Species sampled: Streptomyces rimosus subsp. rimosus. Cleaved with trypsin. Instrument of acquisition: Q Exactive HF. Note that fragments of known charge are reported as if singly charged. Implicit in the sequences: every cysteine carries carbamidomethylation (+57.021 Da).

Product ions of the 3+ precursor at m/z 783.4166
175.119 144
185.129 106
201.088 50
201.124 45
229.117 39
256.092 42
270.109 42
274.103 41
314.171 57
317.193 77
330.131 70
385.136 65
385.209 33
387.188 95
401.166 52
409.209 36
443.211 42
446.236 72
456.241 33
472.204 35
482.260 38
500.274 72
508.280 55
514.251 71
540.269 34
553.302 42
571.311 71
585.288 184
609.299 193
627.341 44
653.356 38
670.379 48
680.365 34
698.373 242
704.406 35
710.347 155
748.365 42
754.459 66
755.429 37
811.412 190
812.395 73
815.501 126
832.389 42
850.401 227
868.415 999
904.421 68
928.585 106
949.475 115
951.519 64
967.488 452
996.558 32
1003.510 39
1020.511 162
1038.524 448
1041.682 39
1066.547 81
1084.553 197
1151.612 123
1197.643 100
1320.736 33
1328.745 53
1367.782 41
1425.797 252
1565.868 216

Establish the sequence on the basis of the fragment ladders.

The 3+ precursor at m/z 783.4166 corresponds to a neutral mass of 2347.228 Da.

The y-ion series, read from the C-terminus, with a start of 19.018 (water plus a proton):
y1 175.119: +156.101 = R
y3 317.193: +142.074 = maybe A + A
y4 446.236: +129.043 = E
y5 609.299: +163.063 = Y
y6 710.347: +101.048 = T
y8 868.415: +158.068 = a gap that may be A + S, or G + T (this step gives no order)
y9 967.488: +99.073 = V
y10 1038.524: +71.036 = A
y11 1151.612: +113.088 = L/I
From the end of the y ladder to the whole peptide (MH+): 1196.62 = a stretch that the mass alone does not identify

b ladder (N-terminus first), start = proton (1.007):
b2 185.129: +184.122 = a gap that may be A + L/I (this step gives no order)
b3 314.171: +129.042 = E
b4 443.211: +129.040 = E
b5 514.251: +71.040 = A
b6 585.288: +71.037 = A
b7 698.373: +113.085 = L/I
b? 1084.553: +386.180 = a stretch that the mass alone does not identify
b? 1197.643: +113.090 = L/I

These steps get as far as [gap 184.122]EEAAL[gap 386.180]LLAV[gap 158.068]TYE[gap 142.074]R, leaving the gaps open. L stands for leucine or isoleucine, which have the same mass.

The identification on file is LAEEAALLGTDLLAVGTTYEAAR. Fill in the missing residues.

184.122 = LA (calculated 184.121)
386.180 = LGTD (calculated 386.180)
158.068 = GT (calculated 158.069)
142.074 = AA (calculated 142.074)
Peptide mass: 2347.227 Da (calculated).

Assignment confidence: very strong, 99%
Identified fragments: 175.119 y(1)+, 185.129 b(2)+, 201.088 internal-AE, 201.124 internal-DL-CO, 229.117 internal-DL, 256.092 internal-GTD-H2O, 274.103 internal-GTD, 314.171 b(3)+, 317.193 y(3)+, 330.131 internal-AEE, 385.209 internal-EAAL, 387.188 internal-LGTD, 401.166 internal-AEEA, 443.211 b(4)+, 446.236 y(4)+, 514.251 b(5)+, 585.288 b(6)+, 609.299 y(5)+, 670.379 a(7)+, 680.365 b(7)-H2O+, 698.373 b(7)+, 710.347 y(6)+, 850.401 y(8)-H2O+, 868.415 y(8)+, 949.475 y(9)-H2O+, 951.519 b(10)-H2O+, 967.488 y(9)+, 1020.511 y(10)-H2O+, 1038.524 y(10)+, 1066.547 b(11)-H2O+, 1084.553 b(11)+, 1151.612 y(11)+, 1197.643 b(12)+